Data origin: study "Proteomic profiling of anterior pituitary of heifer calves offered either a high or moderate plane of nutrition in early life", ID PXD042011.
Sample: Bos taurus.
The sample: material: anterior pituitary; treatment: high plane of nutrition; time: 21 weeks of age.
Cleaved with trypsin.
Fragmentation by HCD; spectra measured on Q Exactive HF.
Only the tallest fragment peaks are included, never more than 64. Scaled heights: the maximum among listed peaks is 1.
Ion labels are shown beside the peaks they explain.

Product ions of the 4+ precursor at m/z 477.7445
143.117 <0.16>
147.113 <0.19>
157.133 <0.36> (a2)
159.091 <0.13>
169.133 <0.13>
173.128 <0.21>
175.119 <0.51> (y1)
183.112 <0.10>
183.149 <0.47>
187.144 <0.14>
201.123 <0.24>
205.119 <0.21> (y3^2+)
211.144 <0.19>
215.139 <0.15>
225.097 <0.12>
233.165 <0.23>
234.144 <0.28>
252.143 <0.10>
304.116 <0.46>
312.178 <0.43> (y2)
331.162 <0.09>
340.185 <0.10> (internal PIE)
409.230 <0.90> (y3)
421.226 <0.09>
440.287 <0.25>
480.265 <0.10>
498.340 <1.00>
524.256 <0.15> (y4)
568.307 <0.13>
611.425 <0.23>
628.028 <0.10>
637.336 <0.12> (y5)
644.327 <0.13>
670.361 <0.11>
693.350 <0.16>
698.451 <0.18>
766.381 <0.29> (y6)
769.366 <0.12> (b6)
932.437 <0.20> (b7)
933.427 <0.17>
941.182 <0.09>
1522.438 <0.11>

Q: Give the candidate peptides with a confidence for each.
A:
1. ALFHHYYPIEIDPHR (0.99)

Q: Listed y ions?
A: y1, y2, y3, y4, y5 and y6.

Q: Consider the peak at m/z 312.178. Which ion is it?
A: At m/z 312.178 the ion is y2, which denotes the last 2 residues (HR), charge 1+.